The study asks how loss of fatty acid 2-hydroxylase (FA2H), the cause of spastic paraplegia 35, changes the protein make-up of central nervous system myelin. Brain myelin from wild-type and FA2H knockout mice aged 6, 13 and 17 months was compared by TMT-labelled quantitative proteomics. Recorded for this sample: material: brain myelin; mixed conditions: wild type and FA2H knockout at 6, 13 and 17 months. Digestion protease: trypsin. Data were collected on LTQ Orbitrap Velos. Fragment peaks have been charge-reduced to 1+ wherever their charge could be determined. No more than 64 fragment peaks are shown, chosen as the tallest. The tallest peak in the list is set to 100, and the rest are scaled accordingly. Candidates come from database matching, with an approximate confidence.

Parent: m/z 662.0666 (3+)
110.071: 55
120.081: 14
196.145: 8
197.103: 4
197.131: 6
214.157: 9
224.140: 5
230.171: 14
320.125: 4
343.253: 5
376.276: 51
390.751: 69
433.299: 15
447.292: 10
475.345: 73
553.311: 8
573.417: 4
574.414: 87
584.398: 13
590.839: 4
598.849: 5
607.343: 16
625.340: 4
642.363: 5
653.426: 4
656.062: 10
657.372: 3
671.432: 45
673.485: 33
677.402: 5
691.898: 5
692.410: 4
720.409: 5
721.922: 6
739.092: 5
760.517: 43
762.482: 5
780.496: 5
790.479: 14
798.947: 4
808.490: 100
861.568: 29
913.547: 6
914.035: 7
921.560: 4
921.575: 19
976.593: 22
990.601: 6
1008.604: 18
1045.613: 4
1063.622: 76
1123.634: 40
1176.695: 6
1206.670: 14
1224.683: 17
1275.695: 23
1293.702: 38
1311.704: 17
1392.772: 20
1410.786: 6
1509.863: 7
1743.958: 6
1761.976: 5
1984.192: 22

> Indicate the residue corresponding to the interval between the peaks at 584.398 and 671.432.
Difference 87.034, in line with serine (S) (residue mass 87.032).

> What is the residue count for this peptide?
The peptide has 14 residues.

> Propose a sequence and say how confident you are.
(tmt)-ILQSHISDTSVVVK(tmt) [0.99]

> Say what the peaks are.
b_5 at 808.490 | y_3 at 574.414 | y_8 at 1063.622 | y_2 at 475.345 | imm(H) at 110.071 | y_1 at 376.276 | b_4 at 671.432 | y_5 at 760.517 | b_8 at 1123.634 | b_10-H2O at 1293.702 | y_4 at 673.485 | y_6 at 861.568 | y_7 at 976.593 | precursor at 1984.192 | b_11-H2O at 1392.772 | b_6 at 921.575 | b_7 at 1008.604 | b_10 at 1311.704 | b_9 at 1224.683 | b_5-H2O at 790.479 | tag ion at 230.171 | b_9-H2O at 1206.670 | b_3 at 584.398 | precursor-H2O^3 at 656.062 | b_8-H2O^2 at 553.311 | b_12 at 1509.863 | y_9 at 1176.695 | b_11 at 1410.786 | b_7-H2O at 990.601 | a_5 at 780.496 | y_11-H2O^2 at 691.898 | b_1 at 343.253 | b_4-H2O at 653.426 | y_8-H2O at 1045.613